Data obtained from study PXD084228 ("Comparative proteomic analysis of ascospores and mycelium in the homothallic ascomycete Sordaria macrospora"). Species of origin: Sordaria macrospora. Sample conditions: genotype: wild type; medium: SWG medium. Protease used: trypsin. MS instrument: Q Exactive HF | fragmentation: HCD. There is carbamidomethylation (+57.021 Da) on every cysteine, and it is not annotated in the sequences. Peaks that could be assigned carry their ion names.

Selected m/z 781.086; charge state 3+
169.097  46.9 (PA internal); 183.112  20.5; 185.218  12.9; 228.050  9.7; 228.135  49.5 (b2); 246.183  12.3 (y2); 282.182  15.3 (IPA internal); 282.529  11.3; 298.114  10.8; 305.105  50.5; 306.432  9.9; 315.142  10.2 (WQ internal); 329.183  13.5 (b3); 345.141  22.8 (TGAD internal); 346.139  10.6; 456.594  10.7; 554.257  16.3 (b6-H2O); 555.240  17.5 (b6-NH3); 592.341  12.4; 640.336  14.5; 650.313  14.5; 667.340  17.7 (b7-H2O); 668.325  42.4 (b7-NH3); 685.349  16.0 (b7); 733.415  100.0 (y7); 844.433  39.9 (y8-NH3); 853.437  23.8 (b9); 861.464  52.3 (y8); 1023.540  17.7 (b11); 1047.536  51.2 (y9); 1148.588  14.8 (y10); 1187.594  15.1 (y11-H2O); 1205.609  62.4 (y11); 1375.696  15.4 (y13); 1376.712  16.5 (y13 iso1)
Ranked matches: {"LNTGADIPALGLGTWQGESTLVK": "near certain, 99%"}
Modifications: none
Elemental formula: C104H169N27O34
Calculated mass: 2340.2325 Da
Intensity explained: 79%
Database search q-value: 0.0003
Species: Sordaria macrospora
Measured neutral mass: 2340.236 Da